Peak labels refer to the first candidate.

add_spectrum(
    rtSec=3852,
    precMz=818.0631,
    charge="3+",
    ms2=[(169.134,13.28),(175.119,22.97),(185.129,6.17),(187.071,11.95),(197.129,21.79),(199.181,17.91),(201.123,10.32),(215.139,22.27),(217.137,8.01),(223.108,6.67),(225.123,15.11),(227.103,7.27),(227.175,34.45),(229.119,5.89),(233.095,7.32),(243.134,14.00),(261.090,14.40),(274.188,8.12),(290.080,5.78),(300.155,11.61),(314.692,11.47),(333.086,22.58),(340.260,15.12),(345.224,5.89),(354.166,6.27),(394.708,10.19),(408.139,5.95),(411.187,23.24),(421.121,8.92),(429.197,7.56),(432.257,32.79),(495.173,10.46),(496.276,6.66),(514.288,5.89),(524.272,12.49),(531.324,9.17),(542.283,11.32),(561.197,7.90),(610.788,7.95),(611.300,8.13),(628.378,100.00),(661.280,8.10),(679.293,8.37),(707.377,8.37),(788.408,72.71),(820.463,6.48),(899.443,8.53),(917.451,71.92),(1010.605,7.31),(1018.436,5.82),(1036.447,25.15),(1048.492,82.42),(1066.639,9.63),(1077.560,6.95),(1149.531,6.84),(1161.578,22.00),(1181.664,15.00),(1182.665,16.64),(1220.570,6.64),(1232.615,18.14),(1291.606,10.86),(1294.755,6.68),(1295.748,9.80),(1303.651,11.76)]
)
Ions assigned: 175.119 (y1); 274.188 (y2); 432.257 (y4); 531.324 (y5); 628.378 (y6); 314.692 (y6^2+); 788.408 (y7); 394.708 (y7^2+); 917.451 (y8); 1048.492 (y9); 1161.578 (y10); 1232.615 (y11); 1303.651 (y12); 243.134 (b2); 429.197 (b4); 542.283 (b5); 1036.447 (b9); 1149.531 (b10); 1220.570 (b11); 1291.606 (b12); 899.443 (y8-H2O); 225.123 (b2-H2O); 354.166 (b3-H2O); 411.187 (b4-H2O); 524.272 (b5-H2O); 611.300 (b6-H2O); 1018.436 (b9-H2O); 215.139 (a2); 514.288 (a5); 169.134 (internal PV-CO); 185.129 (internal IA); 187.071 (internal EG); 197.129 (internal PV); 201.123 (internal LS); 229.119 (internal DI); 233.095 (internal ME-CO); 261.090 (internal ME); 290.080 (internal EC[Carbamidomethyl]); 300.155 (internal LEG); 408.139 (internal YED); 421.121 (internal MEC[Carbamidomethyl]); 495.173 (internal SYED)
Potential peptides:
#1 ELEGLSYEDIAAIMEC[Carbamidomethyl]PVGTVR (high, 99%)
Mods: carbamidomethylation on C16
Chemical formula: C105H170N26O37S2
Calculated monoisotopic mass: 2451.1662 Da
Precursor error: +0.5 ppm
Share of listed intensity explained: 77%
Backbone bonds with an ion: 15 of 21
Neutral mass: 2451.167 Da
Residues the ladder does not order: E1-L2, E3-G4, S6-D9, G19-T20
Probable second peptide in the scan: C[Carbamidomethyl]GDIDPAIIFHLHDALGYSVEQINTMLTK/4 at m/z 818.66, with 333.086 (b3); 561.197 (b5); 707.377 (y6); 820.463 (y7); 1077.560 (y9)

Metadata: Sample: Aliivibrio salmonicida LFI1238. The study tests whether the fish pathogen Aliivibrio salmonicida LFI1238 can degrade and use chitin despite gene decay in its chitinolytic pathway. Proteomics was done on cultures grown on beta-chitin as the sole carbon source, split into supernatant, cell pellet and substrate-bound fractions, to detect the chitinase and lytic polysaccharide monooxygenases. Sample details: strain: LFI1238; medium: minimal medium with 1% beta-chitin as sole carbon source; time: mid-exponential phase. Proteolytic enzyme: trypsin. These are HCD spectra acquired on Q Exactive.